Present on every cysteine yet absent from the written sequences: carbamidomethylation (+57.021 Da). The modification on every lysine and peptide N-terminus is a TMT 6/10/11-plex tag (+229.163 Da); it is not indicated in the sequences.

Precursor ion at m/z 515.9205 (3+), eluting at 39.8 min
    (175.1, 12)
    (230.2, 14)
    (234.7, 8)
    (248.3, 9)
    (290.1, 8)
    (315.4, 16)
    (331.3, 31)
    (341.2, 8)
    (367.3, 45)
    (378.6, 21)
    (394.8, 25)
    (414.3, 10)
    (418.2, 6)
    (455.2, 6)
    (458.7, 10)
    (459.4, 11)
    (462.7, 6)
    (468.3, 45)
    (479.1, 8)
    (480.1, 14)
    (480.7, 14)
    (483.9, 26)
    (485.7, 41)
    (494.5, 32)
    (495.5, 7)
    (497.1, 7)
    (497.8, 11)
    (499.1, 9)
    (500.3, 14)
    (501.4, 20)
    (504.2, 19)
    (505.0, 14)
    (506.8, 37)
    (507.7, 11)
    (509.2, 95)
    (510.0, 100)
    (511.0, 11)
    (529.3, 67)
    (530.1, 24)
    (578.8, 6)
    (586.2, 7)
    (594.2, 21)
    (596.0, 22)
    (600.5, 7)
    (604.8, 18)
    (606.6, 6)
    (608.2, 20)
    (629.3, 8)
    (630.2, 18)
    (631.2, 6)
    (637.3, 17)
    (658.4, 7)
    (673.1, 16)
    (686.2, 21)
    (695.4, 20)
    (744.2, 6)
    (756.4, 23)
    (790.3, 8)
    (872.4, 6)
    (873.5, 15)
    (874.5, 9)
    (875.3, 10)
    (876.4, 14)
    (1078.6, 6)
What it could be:
#1 AIN[Deamidated]TCCQHGVR - 99%
Modifications: deamidation on N3
Molecular formula: C59[13C]4H105N20[15N]O20S2
Calculated monoisotopic mass: 1544.7391 Da
Error: +0.4 ppm
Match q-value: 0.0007
Source protein: urocanate hydratase (PAPYR_5116, A0ABQ8UQS3)
Residues: 387-397
Ion assignments:
| m/z | ion |
|---|---|
| 175.1 | y(1) |
| 331.3 | y(3) |
| 468.3 | y(4) |
| 234.7 | y(4)^2 |
| 756.4 | y(6) |
| 458.7 | y(7)^2 |
| 509.2 | y(8)^2 |
| 414.3 | b(2) |
| 529.3 | b(3) |
| 630.2 | b(4) |
| 790.3 | b(5) |
| 1078.6 | b(7) |
| 608.2 | b(8)^2 |
| 637.3 | b(9)^2 |
| 686.2 | b(10)^2 |
| 501.4 | a(3) |
| 510.0 | p-H2O^3 |
| 530.1 | b(3)+i |
| 631.2 | b(4)+i |

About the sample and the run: Derived from Paratrimastix pyriformis. Sample details: material: cells; tmt channels: differential centrifugation subcellular fractions (LOPIT). The protein sample was treated with trypsin for digestion. Mass spectrometer: Orbitrap Fusion. Fragmentation method: CID. The fragment scans are low resolution (about ±0.5 m/z).